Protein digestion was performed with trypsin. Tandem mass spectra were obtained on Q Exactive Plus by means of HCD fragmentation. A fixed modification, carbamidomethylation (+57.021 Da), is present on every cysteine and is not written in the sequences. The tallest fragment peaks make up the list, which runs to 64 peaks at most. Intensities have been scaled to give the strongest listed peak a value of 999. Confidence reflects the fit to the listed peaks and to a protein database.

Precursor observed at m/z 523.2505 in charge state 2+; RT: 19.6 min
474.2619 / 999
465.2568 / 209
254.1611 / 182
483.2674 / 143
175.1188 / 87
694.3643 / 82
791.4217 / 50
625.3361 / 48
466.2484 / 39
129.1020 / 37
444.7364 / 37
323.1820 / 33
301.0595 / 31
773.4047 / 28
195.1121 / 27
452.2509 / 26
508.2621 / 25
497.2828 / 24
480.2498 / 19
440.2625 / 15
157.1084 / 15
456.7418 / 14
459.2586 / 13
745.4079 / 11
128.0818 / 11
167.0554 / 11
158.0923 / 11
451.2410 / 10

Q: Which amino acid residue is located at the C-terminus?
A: R (arginine).

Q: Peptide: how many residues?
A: Residues: 9.

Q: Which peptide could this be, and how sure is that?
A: RPS(+79.97)QGPPAR (confidence 0.99)

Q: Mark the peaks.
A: 175.1188 y1; 440.2625 y4; 497.2828 y5; 625.3361 y6; 254.1611 b2; 157.1084 y1-H2O; 158.0923 y1-NH3; 694.3643 y7-H3PO4; 791.4217 y8-H3PO4; 323.1820 b3-H3PO4; 451.2410 b4-H3PO4; 508.2621 b5-H3PO4; 773.4047 b8-H3PO4; 474.2619 parent-H3PO4++; 195.1121 internal-PP